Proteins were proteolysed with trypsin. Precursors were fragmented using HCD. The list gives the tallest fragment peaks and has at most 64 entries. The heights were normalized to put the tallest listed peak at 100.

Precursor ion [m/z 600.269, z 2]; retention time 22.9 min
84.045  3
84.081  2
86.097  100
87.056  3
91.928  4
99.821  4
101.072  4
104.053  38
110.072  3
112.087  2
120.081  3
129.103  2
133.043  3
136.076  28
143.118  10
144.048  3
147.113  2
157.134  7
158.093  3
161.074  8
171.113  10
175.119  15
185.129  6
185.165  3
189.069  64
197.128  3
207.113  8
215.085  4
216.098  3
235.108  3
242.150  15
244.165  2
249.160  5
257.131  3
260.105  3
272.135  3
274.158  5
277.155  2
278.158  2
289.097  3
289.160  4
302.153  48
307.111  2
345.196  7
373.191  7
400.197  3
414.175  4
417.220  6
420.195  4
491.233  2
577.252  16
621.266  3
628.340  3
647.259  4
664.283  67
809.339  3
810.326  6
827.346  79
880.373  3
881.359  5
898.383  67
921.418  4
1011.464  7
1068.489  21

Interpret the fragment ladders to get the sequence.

Converting the precursor at m/z 600.269 (2+) to neutral mass gives 1198.523 Da.

y ladder (C-terminus first), start = water + proton (19.018):
y1 175.119: +156.101 = R
y2 289.160: +114.041 = N
y3 417.220: +128.060 = Q
y4 577.252: +160.032 = C(+57.02)
y5 664.283: +87.031 = S
y6 827.346: +163.063 = Y
y7 898.383: +71.037 = A
y8 1011.464: +113.081 = L/I
y9 1068.489: +57.025 = G
MH+ minus the last y ion: 131.04 = M

b series from the N-terminal end, starting value H+ (1.007):
b2 189.069: +188.062 = a gap consistent with G + M, or S + T
b3 302.153: +113.084 = L/I
b4 373.191: +71.038 = A

Match: MGLAYSC(+57.02)QNR, calculated mass 1198.522 Da. The masses do not tell L from I, so that choice is not read from the ladders.

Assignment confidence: very strong, 99%
Assigned peaks:
imm Q-NH3 84.045
imm L/I 86.097
imm N 87.056
imm Q 101.072
imm M 104.053
imm R-NH3 112.087
imm C(cam) 133.043
imm Y 136.076
int GL-CO 143.118
int LA-CO 157.134
y1-NH3 158.093
a2 161.074
int GL 171.113
y1 175.119
int LA 185.129
b2 189.069
int AY-CO 207.113
int AY 235.108
int GLA 242.150
y2-NH3 272.135
a3 274.158
int C(+57.02)Q 289.097
y2 289.160
b3 302.153
a4 345.196
b4 373.191
y3-NH3 400.197
y6++ 414.175
y3 417.220
y4 577.252
y5-NH3 647.259
y5 664.283
y6-H2O 809.339
y6-NH3 810.326
y6 827.346
y7-H2O 880.373
y7-NH3 881.359
y7 898.383
y8 1011.464
y9 1068.489